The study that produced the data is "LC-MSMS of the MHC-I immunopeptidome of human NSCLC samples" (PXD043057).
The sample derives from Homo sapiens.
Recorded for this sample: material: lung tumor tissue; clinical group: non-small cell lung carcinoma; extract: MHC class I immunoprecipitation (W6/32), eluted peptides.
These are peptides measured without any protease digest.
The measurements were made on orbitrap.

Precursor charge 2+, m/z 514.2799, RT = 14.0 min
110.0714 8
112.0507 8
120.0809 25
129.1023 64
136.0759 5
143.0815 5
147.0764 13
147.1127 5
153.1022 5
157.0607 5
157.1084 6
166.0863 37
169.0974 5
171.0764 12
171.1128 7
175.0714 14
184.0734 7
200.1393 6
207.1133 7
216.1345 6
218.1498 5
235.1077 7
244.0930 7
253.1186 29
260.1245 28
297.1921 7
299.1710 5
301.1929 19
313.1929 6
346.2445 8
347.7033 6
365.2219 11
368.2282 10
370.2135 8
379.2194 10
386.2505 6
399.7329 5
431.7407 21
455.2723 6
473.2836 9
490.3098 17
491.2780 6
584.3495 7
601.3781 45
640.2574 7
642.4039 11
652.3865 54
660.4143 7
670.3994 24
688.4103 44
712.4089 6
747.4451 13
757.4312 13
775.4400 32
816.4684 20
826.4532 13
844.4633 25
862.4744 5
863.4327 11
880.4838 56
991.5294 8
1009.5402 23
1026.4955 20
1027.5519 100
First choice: RTKSKSSSF (firm)
PTMs: none; Calculated monoisotopic mass: 1026.5458 Da; Backbone bonds with an ion: 6 of 8; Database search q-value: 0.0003; Protein: Protein SCAF11 (SCAF11, Q99590); Location: 946-954; Protein's organism: Homo sapiens; Precursor neutral mass: 1026.545 Da
Assignments: 120.0809 -> imm. F | 166.0863 -> y1 | 235.1077 -> y2-H2O | 253.1186 -> y2 | 301.1929 -> b5^2+ | 379.2194 -> b7-H2O^2+ | 386.2505 -> b3 | 431.7407 -> b8^2+ | 455.2723 -> b4-H2O | 473.2836 -> b4 | 584.3495 -> b5-NH3 | 601.3781 -> b5 | 660.4143 -> a6 | 670.3994 -> b6-H2O | 688.4103 -> b6 | 747.4451 -> a7 | 757.4312 -> b7-H2O | 775.4400 -> b7 | 844.4633 -> b8-H2O | 862.4744 -> b8 | 1027.5519 -> precursor